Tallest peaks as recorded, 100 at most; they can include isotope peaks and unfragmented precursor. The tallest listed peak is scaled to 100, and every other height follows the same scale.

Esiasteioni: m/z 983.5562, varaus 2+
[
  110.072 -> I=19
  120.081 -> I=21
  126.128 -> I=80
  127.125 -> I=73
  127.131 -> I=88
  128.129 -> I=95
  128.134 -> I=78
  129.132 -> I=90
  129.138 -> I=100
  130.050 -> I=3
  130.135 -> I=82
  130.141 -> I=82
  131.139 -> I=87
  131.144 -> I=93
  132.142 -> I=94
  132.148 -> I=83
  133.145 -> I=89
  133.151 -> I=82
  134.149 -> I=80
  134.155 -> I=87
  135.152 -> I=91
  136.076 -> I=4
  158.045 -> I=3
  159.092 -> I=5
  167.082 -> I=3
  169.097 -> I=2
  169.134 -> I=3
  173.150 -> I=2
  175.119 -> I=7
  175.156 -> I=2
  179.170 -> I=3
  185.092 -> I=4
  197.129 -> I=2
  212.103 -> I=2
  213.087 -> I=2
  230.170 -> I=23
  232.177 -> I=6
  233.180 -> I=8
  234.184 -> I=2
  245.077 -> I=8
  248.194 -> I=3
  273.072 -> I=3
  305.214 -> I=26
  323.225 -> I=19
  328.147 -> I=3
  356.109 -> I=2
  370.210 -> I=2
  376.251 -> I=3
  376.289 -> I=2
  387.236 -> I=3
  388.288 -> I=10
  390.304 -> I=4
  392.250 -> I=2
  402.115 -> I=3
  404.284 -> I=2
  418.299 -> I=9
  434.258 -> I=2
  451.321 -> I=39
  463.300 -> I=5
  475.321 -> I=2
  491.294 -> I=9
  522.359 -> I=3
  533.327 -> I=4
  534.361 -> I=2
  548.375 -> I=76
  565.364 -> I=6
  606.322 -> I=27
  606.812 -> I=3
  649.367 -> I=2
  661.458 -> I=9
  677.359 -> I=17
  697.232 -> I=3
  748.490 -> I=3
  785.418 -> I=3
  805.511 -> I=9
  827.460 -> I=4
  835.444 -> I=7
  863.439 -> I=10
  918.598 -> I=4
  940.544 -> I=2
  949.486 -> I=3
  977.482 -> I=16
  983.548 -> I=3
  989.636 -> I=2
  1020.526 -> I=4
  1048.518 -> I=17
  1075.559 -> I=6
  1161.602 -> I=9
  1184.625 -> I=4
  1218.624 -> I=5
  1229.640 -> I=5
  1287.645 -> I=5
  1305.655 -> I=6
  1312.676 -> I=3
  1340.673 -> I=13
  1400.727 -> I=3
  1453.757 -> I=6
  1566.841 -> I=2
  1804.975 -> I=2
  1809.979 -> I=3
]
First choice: (+304.21)-WDAWNALGSLPK(+304.21)
Conf.: very high
Competing matches: none
Modifications: a TMTpro tag on the N-terminus and a TMTpro tag on K12 | Elemental formula: C80[13C]14H142N18[15N]4O23 | Calculated mass: 1965.0969 Da | Intensity explained: 87% | Bond coverage: 11 of 11 | Source protein: Enoyl-CoA delta isomerase 2 (ECI2, O75521) | Species: Homo sapiens | Neutral mass: 1965.098 Da
Ions assigned: tag reporter (129.138) | tag reporter (128.129) | tag reporter (132.142) | tag reporter (131.144) | tag reporter (135.152) | tag reporter (129.132) | tag reporter (133.145) | tag reporter (127.131) | tag reporter (134.155) | tag reporter (131.139) | tag reporter (132.148) | tag reporter (130.141) | tag reporter (130.135) | tag reporter (133.151) | tag reporter (134.149) | tag reporter (126.128) | tag reporter (128.134) | y2 (548.375) | tag reporter (127.125) | y1 (451.321) | b2 (606.322) | whole tag (305.214) | b3 (677.359) | b6 (1048.518) | b5 (977.482) | b4 (863.439) | y5 (805.511) | b7 (1161.602) | b1 (491.294) | y3 (661.458) | a4 (835.444) | b9 (1305.655) | b9-H2O (1287.645) | a1 (463.300) | imm. W (159.092) | b8 (1218.624) | a6 (1020.526) | y6 (918.598) | b10-H2O (1400.727) | y4 (748.490) | a5 (949.486) | a3 (649.367) | y7 (989.636)

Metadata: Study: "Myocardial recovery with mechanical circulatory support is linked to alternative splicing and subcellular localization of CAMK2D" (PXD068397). The sample was taken from Homo sapiens. The study seeks molecular signatures of myocardial recovery (reverse remodeling) after left ventricular assist device support in heart failure. Paired pre- and post-LVAD myocardial samples from responders and non-responders, plus non-failing control hearts, were profiled by RNA-seq and TMT proteomics and phosphoproteomics, with follow-up in rodent cardiomyocytes and engineered heart tissues. The digestion used trypsin. The instrument was Q Exactive HF-X. The software merged each recognised isotope cluster into one peak at charge 1.